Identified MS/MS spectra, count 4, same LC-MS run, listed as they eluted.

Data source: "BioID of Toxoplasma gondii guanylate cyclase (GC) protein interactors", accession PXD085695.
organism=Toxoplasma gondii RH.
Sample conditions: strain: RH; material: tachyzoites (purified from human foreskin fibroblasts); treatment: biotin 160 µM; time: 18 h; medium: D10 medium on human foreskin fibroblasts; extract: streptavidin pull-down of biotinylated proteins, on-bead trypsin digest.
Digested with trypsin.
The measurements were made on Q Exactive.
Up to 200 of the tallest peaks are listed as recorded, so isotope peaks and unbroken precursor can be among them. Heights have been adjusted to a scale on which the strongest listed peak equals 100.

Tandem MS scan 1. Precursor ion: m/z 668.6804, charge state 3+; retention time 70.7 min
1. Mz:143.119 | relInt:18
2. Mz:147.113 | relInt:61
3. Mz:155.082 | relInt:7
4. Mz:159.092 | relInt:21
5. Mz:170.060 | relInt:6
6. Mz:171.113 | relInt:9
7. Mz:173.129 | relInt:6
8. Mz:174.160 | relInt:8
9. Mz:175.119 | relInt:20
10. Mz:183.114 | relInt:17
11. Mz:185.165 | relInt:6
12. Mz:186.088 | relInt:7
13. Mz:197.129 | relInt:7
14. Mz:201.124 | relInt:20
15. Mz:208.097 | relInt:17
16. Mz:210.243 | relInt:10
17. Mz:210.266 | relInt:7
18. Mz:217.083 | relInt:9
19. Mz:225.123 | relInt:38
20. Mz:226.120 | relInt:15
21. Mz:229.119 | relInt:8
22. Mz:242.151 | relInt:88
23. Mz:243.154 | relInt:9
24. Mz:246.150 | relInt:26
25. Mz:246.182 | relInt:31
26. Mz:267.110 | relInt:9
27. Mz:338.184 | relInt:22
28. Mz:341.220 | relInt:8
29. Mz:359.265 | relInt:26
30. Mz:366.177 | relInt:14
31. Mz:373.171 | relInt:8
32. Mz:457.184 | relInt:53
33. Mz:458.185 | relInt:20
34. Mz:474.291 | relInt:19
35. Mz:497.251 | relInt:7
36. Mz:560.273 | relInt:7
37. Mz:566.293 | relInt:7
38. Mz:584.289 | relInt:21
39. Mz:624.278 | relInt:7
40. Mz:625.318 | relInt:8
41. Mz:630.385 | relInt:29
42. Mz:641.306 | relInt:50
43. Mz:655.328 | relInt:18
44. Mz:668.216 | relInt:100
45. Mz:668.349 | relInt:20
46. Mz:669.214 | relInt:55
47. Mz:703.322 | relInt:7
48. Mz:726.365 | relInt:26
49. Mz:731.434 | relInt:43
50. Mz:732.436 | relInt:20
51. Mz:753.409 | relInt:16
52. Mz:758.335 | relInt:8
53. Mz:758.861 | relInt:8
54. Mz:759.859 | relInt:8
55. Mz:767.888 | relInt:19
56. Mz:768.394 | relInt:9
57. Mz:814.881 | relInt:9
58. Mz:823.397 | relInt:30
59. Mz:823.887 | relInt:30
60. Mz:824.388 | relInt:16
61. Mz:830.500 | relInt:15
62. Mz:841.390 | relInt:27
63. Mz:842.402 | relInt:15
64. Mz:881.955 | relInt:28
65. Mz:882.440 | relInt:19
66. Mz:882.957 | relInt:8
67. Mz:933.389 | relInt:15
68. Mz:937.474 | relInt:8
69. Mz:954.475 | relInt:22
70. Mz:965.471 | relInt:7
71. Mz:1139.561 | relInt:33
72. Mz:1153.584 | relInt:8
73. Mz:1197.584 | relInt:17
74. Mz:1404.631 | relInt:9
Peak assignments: y1 +K 147.11 | y2 +V 246.18 | y3 +L 359.27 | y4 +D 474.29 | y6 +GV 630.39 | y7 +T 731.43 | y8 +V 830.50 | y11 +SE(na)E 1197.58 | y14^2 +HTV 767.89 | y16^2 +VE 881.96 | b2 +LQ 242.15 | b3 +V 341.22 | b15^2 823.40 | y15-17^2 823.89 | y17-17^2 937.47 | b2-17 225.12 | b15-17^2 814.88 | int TV-28 173.13 | int TV-18 183.11 | int TV 201.12 | int VE 229.12 | int EH 267.11 | int HTV 338.18 | int VEH 366.18 | int TGVD 373.17 | b2 13C 243.15 | y7 13C 732.44 | y14^2 13C 768.39 | y15-17^2 13C 824.39
Potential peptides:
- LQVEHTVSEEVTGVDLVK, carrying a sodium ion in place of a proton (+21.982 Da) at an undetermined site | very likely
From protein: pyruvate carboxylase (BN1205_032410, V4YQK1)
Species: Toxoplasma gondii

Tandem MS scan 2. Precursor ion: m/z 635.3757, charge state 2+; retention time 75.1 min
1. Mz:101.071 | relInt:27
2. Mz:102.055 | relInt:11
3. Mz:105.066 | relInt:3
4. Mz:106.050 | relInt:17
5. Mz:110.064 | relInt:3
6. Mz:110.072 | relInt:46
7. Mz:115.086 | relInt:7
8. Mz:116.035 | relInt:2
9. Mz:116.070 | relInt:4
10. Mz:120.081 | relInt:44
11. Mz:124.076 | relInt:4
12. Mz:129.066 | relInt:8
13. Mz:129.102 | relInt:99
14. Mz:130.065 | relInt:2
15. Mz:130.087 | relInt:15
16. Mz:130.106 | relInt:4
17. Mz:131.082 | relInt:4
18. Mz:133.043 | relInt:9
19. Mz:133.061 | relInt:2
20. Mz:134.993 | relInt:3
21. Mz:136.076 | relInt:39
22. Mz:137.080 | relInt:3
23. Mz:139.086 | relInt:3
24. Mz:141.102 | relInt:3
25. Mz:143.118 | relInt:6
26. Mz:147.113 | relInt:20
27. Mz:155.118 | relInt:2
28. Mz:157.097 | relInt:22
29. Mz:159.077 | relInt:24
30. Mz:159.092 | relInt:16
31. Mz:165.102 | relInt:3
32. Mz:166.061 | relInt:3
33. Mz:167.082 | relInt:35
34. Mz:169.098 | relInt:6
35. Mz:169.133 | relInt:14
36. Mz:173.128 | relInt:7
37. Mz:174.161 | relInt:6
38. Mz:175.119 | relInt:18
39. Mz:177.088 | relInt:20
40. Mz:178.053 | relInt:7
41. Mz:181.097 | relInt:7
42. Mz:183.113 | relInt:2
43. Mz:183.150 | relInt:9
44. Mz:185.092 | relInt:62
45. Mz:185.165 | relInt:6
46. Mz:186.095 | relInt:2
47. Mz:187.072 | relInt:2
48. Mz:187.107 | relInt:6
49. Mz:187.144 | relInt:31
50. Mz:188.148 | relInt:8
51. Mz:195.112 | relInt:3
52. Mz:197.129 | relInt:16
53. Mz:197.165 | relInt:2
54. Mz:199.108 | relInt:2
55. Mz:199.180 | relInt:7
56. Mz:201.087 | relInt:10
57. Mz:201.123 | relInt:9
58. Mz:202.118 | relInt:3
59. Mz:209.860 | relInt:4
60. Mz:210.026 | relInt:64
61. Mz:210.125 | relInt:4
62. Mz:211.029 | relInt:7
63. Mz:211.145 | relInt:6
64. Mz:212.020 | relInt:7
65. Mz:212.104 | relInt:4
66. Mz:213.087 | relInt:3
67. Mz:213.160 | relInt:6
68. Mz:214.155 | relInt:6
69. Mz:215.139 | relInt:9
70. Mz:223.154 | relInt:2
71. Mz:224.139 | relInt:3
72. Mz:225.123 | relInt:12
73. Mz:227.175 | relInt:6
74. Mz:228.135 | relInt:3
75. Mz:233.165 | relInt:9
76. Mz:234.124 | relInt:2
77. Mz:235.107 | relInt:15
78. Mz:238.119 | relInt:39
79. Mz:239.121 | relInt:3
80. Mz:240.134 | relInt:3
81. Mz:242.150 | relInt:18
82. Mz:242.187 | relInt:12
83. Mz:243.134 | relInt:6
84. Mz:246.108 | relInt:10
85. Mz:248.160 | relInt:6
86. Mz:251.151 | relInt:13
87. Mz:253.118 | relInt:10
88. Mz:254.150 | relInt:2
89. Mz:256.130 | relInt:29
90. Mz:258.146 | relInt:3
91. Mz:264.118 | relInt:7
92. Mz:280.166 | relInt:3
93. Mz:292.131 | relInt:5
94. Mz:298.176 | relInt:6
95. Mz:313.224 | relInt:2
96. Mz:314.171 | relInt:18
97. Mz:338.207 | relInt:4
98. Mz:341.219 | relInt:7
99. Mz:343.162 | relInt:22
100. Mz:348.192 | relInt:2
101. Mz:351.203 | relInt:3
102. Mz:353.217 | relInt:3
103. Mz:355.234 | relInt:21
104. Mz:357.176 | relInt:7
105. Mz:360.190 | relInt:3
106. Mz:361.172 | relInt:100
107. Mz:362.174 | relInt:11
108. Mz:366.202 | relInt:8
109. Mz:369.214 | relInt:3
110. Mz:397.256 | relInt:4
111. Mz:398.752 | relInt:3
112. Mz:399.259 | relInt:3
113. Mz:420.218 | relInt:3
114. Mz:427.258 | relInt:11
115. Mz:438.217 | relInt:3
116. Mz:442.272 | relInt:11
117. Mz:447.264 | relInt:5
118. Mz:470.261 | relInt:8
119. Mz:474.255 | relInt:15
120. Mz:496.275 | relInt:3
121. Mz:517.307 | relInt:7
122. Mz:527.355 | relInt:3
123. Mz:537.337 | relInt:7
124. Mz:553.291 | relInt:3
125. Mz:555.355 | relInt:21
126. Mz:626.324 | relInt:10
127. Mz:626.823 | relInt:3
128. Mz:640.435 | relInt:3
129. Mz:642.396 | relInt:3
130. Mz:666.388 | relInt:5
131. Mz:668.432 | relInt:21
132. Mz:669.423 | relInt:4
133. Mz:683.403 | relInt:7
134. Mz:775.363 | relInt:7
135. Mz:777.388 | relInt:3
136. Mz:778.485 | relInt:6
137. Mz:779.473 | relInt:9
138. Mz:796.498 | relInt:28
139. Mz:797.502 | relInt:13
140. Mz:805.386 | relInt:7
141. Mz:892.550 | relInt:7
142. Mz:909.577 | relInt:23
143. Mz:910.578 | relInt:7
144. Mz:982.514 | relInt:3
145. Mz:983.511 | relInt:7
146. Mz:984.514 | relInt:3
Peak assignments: y1 +S 106.05 | y2 +A 177.09 | y3 +S 264.12 | y4 +P 361.17 | y5 +L 474.26 | b2 +LK 242.19 | b3 +A 313.22 | b4 +E 442.27 | b5 +L 555.36 | b6 +L 668.43 | b7 +Q 796.50 | b7^2 398.75 | b8 +L 909.58 | y2-18 159.08 | y3-18 246.11 | y4-18 343.16 | b5-18 537.34 | b7-18 778.49 | b7-17 779.47 | b8-17 892.55 | a5 527.36 | a6 640.44 | int PSA-18 238.12 | int PSA 256.13 | int LPS-18 280.17 | int LPS 298.18 | int AEL 314.17 | int LLQ 355.23 | int LPSA 369.21 | int AELL 427.26 | imm(Q) 101.07 | imm(E) 102.06 | int PSA-18 13C 239.12 | y4 13C 362.17 | b7 13C 797.50 | b8 13C 910.58
Potential peptides:
- LKAELLQLPSAS | near certain

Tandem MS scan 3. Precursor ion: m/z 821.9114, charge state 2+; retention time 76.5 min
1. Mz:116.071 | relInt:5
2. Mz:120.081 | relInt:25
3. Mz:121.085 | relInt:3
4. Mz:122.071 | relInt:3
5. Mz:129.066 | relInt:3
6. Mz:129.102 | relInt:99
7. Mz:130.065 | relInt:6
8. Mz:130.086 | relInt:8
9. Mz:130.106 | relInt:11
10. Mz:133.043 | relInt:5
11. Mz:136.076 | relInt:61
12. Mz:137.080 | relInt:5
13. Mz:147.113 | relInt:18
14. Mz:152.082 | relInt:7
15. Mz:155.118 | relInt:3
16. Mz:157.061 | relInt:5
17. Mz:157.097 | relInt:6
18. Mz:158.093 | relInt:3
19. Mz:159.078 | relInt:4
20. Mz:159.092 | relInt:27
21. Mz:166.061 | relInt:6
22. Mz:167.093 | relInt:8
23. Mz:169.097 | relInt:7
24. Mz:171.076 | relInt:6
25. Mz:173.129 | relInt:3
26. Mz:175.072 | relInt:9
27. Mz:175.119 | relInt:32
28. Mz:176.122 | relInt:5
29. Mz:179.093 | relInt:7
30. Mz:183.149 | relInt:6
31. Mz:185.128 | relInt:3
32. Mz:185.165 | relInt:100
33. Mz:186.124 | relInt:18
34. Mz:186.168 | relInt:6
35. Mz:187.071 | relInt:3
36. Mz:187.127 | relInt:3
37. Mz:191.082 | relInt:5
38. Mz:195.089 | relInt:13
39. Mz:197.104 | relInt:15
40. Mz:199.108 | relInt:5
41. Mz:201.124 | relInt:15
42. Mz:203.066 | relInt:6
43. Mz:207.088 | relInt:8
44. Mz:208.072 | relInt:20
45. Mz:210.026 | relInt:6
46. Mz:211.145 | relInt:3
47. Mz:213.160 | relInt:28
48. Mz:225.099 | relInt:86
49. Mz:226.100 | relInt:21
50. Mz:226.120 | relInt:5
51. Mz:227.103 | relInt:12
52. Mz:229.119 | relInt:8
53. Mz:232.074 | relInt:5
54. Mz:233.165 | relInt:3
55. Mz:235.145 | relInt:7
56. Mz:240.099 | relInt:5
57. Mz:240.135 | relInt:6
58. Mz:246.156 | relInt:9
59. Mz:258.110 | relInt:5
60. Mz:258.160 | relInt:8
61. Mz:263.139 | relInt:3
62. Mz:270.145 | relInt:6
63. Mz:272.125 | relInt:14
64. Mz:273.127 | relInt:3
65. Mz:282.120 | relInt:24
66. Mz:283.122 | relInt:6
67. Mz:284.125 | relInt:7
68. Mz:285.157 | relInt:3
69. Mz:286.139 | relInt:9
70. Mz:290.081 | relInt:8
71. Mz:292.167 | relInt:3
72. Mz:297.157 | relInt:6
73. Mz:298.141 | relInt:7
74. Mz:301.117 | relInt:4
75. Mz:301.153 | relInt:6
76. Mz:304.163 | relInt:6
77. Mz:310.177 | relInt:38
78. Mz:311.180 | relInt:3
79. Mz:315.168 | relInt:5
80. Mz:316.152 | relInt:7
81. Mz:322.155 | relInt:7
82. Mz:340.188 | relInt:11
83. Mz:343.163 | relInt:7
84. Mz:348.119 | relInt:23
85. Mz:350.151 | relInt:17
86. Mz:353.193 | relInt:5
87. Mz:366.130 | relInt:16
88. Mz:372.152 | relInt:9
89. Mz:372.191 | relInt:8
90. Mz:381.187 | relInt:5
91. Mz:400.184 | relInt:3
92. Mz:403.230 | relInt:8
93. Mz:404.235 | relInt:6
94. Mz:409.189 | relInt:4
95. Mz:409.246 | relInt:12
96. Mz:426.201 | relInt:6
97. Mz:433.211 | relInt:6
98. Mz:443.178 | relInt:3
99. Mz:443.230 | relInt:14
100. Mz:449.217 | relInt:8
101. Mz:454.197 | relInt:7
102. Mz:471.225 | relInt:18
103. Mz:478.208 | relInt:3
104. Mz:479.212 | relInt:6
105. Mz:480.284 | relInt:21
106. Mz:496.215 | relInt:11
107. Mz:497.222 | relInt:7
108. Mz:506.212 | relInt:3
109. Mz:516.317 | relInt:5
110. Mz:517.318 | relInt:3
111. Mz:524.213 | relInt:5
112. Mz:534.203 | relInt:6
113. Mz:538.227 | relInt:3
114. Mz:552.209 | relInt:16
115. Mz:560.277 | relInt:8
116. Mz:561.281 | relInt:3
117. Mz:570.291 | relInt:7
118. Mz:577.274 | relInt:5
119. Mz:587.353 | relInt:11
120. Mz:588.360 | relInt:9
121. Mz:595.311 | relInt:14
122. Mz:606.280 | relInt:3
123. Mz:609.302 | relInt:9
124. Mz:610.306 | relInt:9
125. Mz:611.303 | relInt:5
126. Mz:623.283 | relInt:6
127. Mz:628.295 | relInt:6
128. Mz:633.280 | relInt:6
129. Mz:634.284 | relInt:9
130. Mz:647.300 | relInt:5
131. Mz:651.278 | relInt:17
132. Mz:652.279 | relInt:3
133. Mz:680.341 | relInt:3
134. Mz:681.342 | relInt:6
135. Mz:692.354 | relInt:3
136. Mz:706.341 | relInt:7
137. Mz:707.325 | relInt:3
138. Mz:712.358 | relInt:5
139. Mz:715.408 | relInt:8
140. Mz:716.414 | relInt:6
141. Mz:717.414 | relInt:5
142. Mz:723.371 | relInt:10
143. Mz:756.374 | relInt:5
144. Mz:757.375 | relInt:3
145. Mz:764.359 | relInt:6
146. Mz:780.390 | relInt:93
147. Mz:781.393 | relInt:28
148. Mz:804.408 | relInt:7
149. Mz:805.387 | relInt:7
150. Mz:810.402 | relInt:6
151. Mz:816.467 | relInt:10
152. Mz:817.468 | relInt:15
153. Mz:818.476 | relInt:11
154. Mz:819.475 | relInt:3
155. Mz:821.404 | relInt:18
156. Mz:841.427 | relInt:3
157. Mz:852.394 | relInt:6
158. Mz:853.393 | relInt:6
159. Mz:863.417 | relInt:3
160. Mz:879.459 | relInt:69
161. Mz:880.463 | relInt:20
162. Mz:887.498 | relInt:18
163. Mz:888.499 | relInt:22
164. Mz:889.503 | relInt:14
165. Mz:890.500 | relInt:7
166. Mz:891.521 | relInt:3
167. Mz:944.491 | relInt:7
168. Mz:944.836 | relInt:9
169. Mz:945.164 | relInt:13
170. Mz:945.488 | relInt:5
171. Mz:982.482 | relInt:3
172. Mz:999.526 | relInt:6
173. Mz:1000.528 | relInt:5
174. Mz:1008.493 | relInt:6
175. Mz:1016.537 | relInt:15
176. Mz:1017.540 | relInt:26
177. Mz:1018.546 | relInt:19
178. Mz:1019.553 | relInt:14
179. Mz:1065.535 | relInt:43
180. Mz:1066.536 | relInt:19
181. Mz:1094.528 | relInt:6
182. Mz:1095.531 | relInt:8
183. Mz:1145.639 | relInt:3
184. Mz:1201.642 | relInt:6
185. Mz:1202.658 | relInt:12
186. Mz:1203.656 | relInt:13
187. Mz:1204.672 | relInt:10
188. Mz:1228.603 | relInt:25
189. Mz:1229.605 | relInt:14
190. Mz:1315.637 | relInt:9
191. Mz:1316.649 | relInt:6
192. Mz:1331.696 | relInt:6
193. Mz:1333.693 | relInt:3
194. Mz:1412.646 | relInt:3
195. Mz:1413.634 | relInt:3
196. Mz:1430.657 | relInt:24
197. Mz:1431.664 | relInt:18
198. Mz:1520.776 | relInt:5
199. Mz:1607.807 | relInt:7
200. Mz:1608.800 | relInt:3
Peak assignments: y1 +K 147.11 | y2 +Y 310.18 | y3 +V 409.25 | y4 +A 480.28 | y5 +D 595.31 | y6 +Q 723.37 | y7 +G 780.39 | y8 +V 879.46 | y9 +W 1065.54 | y10 +Y 1228.60 | y11 +S 1315.64 | y12 +N(deam) 1430.66 | b2 +VL 213.16 | b6 764.36 | y1-18 129.10 | y1-17 130.09 | y2-18 292.17 | y6-17 706.34 | y12-18 1412.65 | y12-17^2 707.33 | b5-18 560.28 | a2 185.17 | int VGQ 285.16 | int DAV 286.14 | int LN(deam)S-18 298.14 | int GQD 301.12 | int LN(deam)S 316.15 | int N(deam)SY-18 348.12 | int N(deam)SY 366.13 | int GQDA 372.15 | int VGQD 400.18 | int YWV 449.22 | int LN(deam)SY 479.21 | int N(deam)SYW 552.21 | imm(Y) 136.08 | imm(W) 159.09 | y1-18 13C 130.11 | imm(Y) 13C 137.08 | a2 13C 186.17 | y2 13C 311.18 | b5-18 13C 561.28 | y7 13C 781.39 | y8 13C 880.46 | y9 13C 1066.54 | y10 13C 1229.61 | y11 13C 1316.65 | y12 13C 1431.66
Potential peptides:
- VLN(deam)SYWVGQDAVYK | near certain
From protein: Ribosomal protein L15 (BN1205_069230, B9PN66)
Species: Toxoplasma gondii

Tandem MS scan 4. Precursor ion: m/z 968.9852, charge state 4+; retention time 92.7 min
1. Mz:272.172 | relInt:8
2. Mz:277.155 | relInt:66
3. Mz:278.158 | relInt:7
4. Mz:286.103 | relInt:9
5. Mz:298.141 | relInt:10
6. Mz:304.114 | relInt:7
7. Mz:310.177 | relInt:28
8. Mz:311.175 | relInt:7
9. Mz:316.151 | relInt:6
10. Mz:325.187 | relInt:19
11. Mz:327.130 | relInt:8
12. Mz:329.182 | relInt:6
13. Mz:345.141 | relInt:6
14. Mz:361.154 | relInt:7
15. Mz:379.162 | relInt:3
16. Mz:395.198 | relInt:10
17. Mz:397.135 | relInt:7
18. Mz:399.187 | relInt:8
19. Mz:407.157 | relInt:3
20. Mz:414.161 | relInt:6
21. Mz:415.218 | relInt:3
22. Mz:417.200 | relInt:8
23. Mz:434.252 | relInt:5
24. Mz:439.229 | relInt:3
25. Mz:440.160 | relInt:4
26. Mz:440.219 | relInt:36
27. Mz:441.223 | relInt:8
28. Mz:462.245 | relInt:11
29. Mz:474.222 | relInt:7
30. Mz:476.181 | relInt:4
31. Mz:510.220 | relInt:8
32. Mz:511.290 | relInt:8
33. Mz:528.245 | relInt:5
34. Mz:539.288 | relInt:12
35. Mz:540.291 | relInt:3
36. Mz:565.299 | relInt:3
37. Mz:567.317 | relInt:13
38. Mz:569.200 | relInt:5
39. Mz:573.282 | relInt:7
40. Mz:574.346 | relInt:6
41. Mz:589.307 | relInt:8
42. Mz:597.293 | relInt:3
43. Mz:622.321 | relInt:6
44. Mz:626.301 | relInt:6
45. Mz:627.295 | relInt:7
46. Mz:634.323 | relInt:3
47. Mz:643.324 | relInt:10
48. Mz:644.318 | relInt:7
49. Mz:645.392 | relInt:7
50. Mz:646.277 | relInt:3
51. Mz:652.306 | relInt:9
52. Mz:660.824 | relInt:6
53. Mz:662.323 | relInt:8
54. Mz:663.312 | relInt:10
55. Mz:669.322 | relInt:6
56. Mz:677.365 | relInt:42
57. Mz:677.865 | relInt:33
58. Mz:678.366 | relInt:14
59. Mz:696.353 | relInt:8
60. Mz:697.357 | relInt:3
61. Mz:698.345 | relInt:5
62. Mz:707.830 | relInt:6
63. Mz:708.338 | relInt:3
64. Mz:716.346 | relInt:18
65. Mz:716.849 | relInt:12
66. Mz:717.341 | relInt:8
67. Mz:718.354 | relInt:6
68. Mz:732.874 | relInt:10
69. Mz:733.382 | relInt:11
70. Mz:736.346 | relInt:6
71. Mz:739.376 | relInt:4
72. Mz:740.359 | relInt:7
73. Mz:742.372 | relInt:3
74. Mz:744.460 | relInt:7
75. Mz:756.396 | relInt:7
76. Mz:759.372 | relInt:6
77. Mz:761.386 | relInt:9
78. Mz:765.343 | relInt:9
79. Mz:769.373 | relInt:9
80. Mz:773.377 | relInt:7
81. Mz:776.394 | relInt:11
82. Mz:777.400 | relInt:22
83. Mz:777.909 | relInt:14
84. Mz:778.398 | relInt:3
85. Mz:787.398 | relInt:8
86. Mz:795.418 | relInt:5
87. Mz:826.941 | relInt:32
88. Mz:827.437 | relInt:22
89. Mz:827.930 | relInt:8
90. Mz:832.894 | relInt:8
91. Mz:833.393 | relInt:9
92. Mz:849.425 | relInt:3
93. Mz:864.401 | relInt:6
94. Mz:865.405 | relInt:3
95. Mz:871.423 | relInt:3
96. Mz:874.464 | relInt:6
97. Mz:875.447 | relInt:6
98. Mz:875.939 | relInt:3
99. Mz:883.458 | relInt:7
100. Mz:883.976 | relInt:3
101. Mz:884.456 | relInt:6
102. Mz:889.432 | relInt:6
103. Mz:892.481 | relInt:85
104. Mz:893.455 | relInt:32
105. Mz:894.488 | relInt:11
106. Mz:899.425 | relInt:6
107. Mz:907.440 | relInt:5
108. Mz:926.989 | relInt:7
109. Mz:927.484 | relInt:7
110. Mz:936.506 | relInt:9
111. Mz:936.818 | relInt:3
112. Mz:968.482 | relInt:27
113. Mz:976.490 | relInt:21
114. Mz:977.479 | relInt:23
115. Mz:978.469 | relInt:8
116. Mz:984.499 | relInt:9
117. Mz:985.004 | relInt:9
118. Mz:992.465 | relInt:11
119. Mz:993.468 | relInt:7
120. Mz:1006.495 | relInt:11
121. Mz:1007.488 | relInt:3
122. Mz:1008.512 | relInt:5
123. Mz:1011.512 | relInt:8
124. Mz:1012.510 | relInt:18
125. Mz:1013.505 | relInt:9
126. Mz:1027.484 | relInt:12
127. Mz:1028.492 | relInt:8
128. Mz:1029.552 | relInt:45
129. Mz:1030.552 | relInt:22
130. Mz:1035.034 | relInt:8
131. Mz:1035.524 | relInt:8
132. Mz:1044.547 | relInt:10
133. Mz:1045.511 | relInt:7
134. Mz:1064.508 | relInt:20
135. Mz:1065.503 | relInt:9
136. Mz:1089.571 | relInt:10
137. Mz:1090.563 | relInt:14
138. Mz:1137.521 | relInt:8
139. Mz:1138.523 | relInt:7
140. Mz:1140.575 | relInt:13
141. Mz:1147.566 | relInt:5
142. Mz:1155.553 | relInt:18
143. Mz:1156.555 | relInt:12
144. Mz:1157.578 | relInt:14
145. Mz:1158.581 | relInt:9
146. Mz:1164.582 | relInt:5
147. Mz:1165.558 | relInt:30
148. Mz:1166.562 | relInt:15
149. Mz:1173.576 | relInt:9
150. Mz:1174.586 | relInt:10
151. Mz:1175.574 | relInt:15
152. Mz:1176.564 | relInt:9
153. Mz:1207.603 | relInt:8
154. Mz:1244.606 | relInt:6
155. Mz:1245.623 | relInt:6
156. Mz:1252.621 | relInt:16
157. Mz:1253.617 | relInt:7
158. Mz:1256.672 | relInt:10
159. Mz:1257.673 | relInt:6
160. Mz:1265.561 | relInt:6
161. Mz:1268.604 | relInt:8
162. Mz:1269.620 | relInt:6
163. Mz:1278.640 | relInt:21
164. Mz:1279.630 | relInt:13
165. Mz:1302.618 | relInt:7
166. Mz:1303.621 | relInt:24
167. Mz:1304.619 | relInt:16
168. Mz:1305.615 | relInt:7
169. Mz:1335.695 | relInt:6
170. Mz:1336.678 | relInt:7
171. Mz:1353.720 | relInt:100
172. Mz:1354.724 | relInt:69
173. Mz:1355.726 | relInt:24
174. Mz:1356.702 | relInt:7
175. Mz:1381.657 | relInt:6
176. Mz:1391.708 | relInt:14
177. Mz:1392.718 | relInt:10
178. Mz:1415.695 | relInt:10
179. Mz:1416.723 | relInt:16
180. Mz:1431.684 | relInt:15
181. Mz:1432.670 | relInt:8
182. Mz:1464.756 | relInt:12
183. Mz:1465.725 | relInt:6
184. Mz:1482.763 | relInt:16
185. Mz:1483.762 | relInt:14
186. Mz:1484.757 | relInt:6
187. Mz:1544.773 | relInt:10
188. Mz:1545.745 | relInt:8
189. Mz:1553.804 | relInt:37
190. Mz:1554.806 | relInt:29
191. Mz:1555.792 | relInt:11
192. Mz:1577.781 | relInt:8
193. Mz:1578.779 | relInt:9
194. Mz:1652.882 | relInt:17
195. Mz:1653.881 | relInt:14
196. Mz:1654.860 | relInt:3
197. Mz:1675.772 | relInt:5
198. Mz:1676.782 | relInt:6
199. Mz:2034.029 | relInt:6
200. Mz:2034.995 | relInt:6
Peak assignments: y2 +YK 310.18 | y5 +GTV 567.32 | y6 +E 696.35 | y7 +V 795.42 | y8 +P 892.48 | y9 +H 1029.55 | y10 +Q 1157.58 | y11 +V 1256.67 | y12 +P 1353.72 | y12^2 677.37 | y13 +E 1482.76 | y14 +A 1553.80 | y14^2 777.40 | y15 +V 1652.88 | y15^2 826.94 | y17^2 +SI 926.99 | y18^2 +D 984.50 | y19^2 +T 1035.03 | y21^2 +MQ 1164.58 | b2 +YL 277.16 | b3 +Y 440.22 | b4 +V 539.29 | b6 +TE 769.37 | b8 +KD 1012.51 | b9 +Y 1175.57 | b10 +Q 1303.62 | b10^2 652.31 | b11 +Q 1431.68 | b11^2 716.35 | b12 +L 1544.77 | y8-18 874.46 | y8-17 875.45 | y9-18 1011.51 | y10-17 1140.58 | y12-18 1335.70 | y12-17 1336.68 | y13-18 1464.76 | y13-17 1465.73 | y13-18^2 732.87 | y13-17^2 733.38 | y20-17^2 1090.56 | b5-18 622.32 | b11-17^2 707.83 | a4 511.29 | a9 1147.57 | int TDS-18 286.10 | int AEP 298.14 | int TDS 304.11 | int DSI 316.15 | int PVQ 325.19 | int QTD-18 327.13 | int QTD 345.14 | int MQT 361.15 | int DYQ 407.16 | int DSIV 415.22 | int TDSI 417.20 | int PVQH 462.25 | int TEKD 474.22 | int MQTD 476.18 | b2 13C 278.16 | b3 13C 441.22 | b4 13C 540.29 | y12^2 13C 677.87 | y12^2 13C2 678.37 | y6 13C 697.36 | b11^2 13C 716.85 | y15^2 13C 827.44 | y17^2 13C 927.48 | y18^2 13C 985.00 | b8 13C 1013.51 | y9 13C 1030.55 | y10 13C 1158.58 | y11 13C 1257.67 | b10 13C 1304.62 | b10 13C2 1305.62 | y12 13C 1354.72 | y12 13C2 1355.73 | y13 13C 1483.76 | y13 13C2 1484.76 | y14 13C 1554.81 | y15 13C 1653.88
Potential peptides:
- YLYVTEKDYQQLMQTDSIVAEPVQHPVEGTVYK picked at isotope +1 | near certain
From protein: Acetyl-coA carboxylase (BN1205_071180, V4YZX5)
Species: Toxoplasma gondii